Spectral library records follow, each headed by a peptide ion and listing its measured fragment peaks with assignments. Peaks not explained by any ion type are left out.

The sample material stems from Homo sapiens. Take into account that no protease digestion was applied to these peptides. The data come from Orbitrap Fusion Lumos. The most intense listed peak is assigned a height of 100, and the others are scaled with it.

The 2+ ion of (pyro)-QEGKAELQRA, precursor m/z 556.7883
peak_mz:1112.574; I:100; ann:precursor
peak_mz:1023.526; I:2; ann:b9
peak_mz:872.498; I:2; ann:y8
peak_mz:855.470; I:2; ann:y8-NH3
peak_mz:739.366; I:1; ann:b7
peak_mz:626.281; I:2; ann:b6
peak_mz:616.344; I:9; ann:y5
peak_mz:608.271; I:1; ann:b6-H2O
peak_mz:547.786; I:1; ann:precursor-H2O++
peak_mz:487.301; I:5; ann:y4
peak_mz:427.748; I:1; ann:y8-H2O++
peak_mz:374.216; I:2; ann:y3
Assignment confidence: high
Lower-ranked matches: (pyro)-QEGAKELQRA - very low

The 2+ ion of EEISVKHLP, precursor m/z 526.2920
peak_mz:1051.581; I:100; ann:precursor
peak_mz:936.518; I:82; ann:b8
peak_mz:922.541; I:10; ann:y8
peak_mz:918.507; I:46; ann:b8-H2O
peak_mz:908.523; I:32; ann:a8
peak_mz:823.433; I:21; ann:b7
peak_mz:805.423; I:70; ann:b7-H2O
peak_mz:793.495; I:36; ann:y7
peak_mz:680.412; I:28; ann:y6
peak_mz:593.379; I:3; ann:y5
peak_mz:494.310; I:8; ann:y4
peak_mz:478.315; I:4; ann:internal VKHL
peak_mz:441.200; I:4; ann:b4-H2O
peak_mz:379.247; I:5; ann:internal KHL
peak_mz:366.215; I:6; ann:y3
peak_mz:354.167; I:4; ann:b3-H2O
peak_mz:259.093; I:27; ann:b2
peak_mz:251.151; I:4; ann:internal HL
peak_mz:241.083; I:10; ann:b2-H2O
peak_mz:231.098; I:15; ann:a2
peak_mz:229.156; I:10; ann:y2
peak_mz:201.124; I:4; ann:internal IS
peak_mz:116.071; I:43; ann:y1
peak_mz:110.072; I:8; ann:immonium H
peak_mz:102.055; I:4; ann:a1
Assignment confidence: very high

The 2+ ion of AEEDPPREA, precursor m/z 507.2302
peak_mz:924.410; I:3; ann:b8
peak_mz:813.377; I:20; ann:y7
peak_mz:795.367; I:3; ann:b7
peak_mz:684.334; I:11; ann:y6
peak_mz:569.306; I:100; ann:y5
peak_mz:552.281; I:1; ann:y5-NH3
peak_mz:472.253; I:8; ann:y4
peak_mz:445.158; I:3; ann:b4
peak_mz:375.200; I:2; ann:y3
peak_mz:374.121; I:1; ann:internal EED
peak_mz:356.110; I:2; ann:internal EED-H2O
peak_mz:351.216; I:1; ann:internal PPR
peak_mz:330.131; I:3; ann:b3
peak_mz:259.093; I:2; ann:internal EE
peak_mz:245.078; I:2; ann:internal ED
peak_mz:241.083; I:3; ann:internal EE-H2O
peak_mz:231.098; I:1; ann:internal EE-CO
peak_mz:227.067; I:1; ann:internal ED-H2O
peak_mz:201.088; I:25; ann:b2
peak_mz:173.093; I:20; ann:a2
peak_mz:102.055; I:3; ann:immonium E
Assignment confidence: very high